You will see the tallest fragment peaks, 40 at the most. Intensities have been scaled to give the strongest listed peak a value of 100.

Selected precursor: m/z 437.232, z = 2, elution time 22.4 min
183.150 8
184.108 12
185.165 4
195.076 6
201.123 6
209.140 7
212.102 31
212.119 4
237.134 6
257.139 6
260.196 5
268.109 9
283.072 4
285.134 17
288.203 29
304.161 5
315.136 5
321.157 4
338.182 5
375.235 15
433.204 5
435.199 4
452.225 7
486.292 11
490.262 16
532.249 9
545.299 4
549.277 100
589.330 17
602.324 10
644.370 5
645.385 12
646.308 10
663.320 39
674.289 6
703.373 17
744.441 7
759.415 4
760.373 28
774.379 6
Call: IPNPNYR
Match probability: 0.99
Mods: none; Formula: C39H60N12O11; Calculated monoisotopic mass: 872.4505 Da; Explained intensity: 49%; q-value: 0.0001; Neutral mass: 872.449 Da
Interpreted peaks: {"549.277": "y4", "663.320": "y5", "212.102": "int. PN", "760.373": "y6", "184.108": "int. PN-CO", "532.249": "y4-NH3", "183.150": "a2", "452.225": "y3", "338.182": "y2", "435.199": "y3-NH3", "321.157": "y2-NH3"}

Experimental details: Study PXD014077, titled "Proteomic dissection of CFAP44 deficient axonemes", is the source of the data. Taxon: Leishmania mexicana MHOM/GT/2001/U1103. Experimental condition: strain: MHOM/GT/2001/U1103 Cas9 T7; material: flagellar skeletons (axonemes) of promastigotes; genotype: parental (Cas9 T7); extract: detergent- and salt-insoluble flagellar skeleton fraction. Enzyme used for proteolysis: trypsin. Mass spectrometer Q Exactive, fragmentation HCD.